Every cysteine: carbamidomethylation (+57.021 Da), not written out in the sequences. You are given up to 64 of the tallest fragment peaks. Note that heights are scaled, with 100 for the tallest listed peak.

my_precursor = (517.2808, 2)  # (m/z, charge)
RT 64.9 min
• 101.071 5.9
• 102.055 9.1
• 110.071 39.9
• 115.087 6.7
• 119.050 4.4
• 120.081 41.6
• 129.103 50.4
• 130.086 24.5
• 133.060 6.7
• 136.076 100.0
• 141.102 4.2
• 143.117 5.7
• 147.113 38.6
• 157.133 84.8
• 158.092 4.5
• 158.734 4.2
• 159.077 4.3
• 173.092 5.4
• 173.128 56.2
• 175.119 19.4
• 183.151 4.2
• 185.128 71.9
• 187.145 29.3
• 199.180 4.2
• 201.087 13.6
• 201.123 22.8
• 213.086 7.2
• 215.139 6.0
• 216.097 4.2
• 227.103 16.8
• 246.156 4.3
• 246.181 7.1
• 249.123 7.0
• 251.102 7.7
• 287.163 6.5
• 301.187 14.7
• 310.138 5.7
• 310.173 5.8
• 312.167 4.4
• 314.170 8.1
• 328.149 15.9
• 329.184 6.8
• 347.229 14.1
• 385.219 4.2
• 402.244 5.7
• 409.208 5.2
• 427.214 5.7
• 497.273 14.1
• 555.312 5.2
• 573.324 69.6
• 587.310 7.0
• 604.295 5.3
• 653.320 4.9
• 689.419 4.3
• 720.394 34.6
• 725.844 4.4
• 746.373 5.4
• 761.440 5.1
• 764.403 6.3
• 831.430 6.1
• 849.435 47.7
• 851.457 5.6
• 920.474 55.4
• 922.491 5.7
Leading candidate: IAEFPETVK
Probability correct: 0.99
Alternatives: none in contention
Modifications: none | Monoisotopic mass: 1032.5492 Da | Bonds covered: 7 of 8 | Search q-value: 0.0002 | Protein: Gem-associated protein 5 (Gemin5, B7ZN04) | Precursor neutral mass: 1032.547 Da | Order taken from the database: P5-E6
Labelled peaks:
  147.113 y1
  246.181 y2
  347.229 y3
  573.324 y5
  287.163 y5^2
  720.394 y6
  849.435 y7
  920.474 y8
  185.128 b2
  314.170 b3
  129.103 y1-18
  130.086 y1-17
  555.312 y5-18
  831.430 y7-18
  157.133 a2
  173.092 AE-28 internal
  173.128 TV-28 internal
  201.087 AE internal
  201.123 TV internal
  227.103 PE internal
  310.138 PET-18 internal
  328.149 PET internal
  102.055 Imm-E
  120.081 Imm-F

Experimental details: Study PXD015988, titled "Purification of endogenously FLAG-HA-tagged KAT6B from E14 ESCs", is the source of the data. The material is from Mus musculus. Conditions of this sample: strain: E14 embryonic stem cells; material: nuclear extract; genotype: endogenous N-terminal FLAG-HA-tagged Kat6b; treatment: FLAG affinity purification, bait KAT6B; extract: anti-FLAG pull-down eluate, in-gel trypsin digest. The digest was prepared with trypsin. Spectra were recorded on Orbitrap Fusion Lumos using HCD fragmentation.